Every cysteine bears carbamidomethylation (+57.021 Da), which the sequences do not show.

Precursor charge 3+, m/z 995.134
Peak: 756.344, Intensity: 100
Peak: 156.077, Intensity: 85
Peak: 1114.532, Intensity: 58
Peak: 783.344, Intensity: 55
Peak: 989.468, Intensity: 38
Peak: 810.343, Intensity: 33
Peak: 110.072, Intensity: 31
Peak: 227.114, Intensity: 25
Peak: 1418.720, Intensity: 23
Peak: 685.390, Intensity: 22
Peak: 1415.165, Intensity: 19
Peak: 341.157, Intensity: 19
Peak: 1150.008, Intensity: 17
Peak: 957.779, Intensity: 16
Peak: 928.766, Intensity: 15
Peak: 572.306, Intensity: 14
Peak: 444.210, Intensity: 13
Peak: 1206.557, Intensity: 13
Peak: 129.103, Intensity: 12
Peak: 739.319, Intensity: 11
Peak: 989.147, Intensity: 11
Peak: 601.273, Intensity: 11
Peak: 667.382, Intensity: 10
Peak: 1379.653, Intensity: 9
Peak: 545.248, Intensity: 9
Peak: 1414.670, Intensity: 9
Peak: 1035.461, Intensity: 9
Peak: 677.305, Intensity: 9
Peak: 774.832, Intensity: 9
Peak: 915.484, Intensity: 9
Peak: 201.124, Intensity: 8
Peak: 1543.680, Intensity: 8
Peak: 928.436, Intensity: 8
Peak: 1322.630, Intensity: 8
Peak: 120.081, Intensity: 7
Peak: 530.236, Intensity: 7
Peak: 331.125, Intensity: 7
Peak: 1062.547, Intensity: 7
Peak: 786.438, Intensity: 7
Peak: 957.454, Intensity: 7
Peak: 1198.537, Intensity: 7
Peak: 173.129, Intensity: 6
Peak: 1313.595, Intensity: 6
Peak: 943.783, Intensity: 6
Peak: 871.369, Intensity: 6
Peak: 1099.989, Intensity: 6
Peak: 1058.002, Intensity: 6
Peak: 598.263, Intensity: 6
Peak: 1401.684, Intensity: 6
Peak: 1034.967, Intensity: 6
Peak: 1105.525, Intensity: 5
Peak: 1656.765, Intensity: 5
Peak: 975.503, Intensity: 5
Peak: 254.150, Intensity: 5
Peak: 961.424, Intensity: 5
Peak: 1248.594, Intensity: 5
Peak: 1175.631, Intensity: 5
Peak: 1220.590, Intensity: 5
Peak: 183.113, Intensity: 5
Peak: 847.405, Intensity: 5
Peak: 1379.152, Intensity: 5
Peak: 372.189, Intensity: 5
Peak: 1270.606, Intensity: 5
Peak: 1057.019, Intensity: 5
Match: LSAGDKLTEFLQDPDRYYDPNGFNAH, 0.99
Share of listed intensity explained: 88% | Source protein: Galactosylceramide sulfotransferase (GAL3ST1, Q99999) | Residues the ladder does not order: L1-S2, A3-D5, Q12-D13, P14-D15, R16-Y18, P20-N21
Assignments: 110.072 immonium H; 120.081 immonium F; 156.077 y1; 173.129 a2; 183.113 b2-H2O; 201.124 b2; 227.114 y2; 254.150 b3-H2O; 331.125 internal SAGD; 341.157 y3; 372.189 internal AGDK; 444.210 b5; 530.236 internal PNGFN; 545.248 y5; 572.306 b6; 598.263 internal DRYY; 601.273 internal PNGFNA; 667.382 b7-H2O; 677.305 y11^2+; 685.390 b7; 739.319 y7-NH3; 756.344 y7; 774.832 y13-NH3^2+; 783.344 y13^2+; 786.438 b8; 810.343 internal PDRYYD; 871.369 y8; 915.484 b9; 928.436 y24^3+; 928.766 y24^3+ iso1; 961.424 y16^2+; 989.468 prec-NH3^3+; 1034.967 y17^2+; 1035.461 y17^2+ iso1; 1057.019 b18^2+; 1062.547 b10; 1105.525 b19-H2O^2+; 1114.532 b19^2+; 1150.008 y19^2+; 1175.631 b11; 1206.557 y20^2+; 1248.594 b22^2+; 1270.606 y21^2+; 1379.152 b24^2+; 1379.653 b24^2+ iso1; 1401.684 b13-NH3; 1414.670 b25^2+; 1415.165 b25^2+ iso1; 1418.720 b13

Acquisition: This one is from Homo sapiens. The spectra were recorded with HCD fragmentation.